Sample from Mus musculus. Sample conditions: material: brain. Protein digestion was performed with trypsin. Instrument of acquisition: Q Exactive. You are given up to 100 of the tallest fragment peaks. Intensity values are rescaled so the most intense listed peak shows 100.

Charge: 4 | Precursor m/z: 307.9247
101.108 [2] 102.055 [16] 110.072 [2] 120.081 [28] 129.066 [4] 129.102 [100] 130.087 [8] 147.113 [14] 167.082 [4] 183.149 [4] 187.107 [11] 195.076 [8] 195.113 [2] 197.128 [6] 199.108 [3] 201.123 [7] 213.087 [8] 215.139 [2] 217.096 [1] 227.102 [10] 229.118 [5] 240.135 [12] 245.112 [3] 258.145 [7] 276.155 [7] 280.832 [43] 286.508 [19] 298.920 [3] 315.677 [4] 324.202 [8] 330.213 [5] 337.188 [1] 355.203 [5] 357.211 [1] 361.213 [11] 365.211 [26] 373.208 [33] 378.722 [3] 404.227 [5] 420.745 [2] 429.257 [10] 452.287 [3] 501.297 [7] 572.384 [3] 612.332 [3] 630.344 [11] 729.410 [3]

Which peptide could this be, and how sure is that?
EEIKVEKPEK
Estimated confidence: 0.99

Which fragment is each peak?
147.11 y1, 276.16 y2, 373.21 y3, 187.11 y3 2+, 501.30 y4, 630.34 y5, 315.68 y5 2+, 729.41 y6, 365.21 y6 2+, 429.26 y7 2+, 286.51 y7 3+, 324.20 y8 3+, 129.10 y1-H2O, 130.09 y1-NH3, 258.15 y2-H2O, 355.20 y3-H2O, 612.33 y5-H2O, 420.75 y7-NH3 2+, 102.06 a1, 199.11 internal PE-CO, 201.12 internal VE-CO, 227.10 internal PE, 229.12 internal VE, 357.21 internal KVE, 101.11 Imm-K

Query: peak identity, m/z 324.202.
The m/z 324.202 peak is y8 3+, meaning the last 8 residues (IKVEKPEK), charge 3+.

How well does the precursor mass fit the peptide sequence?
Computed m/z 307.9250, giving -1.1 ppm error.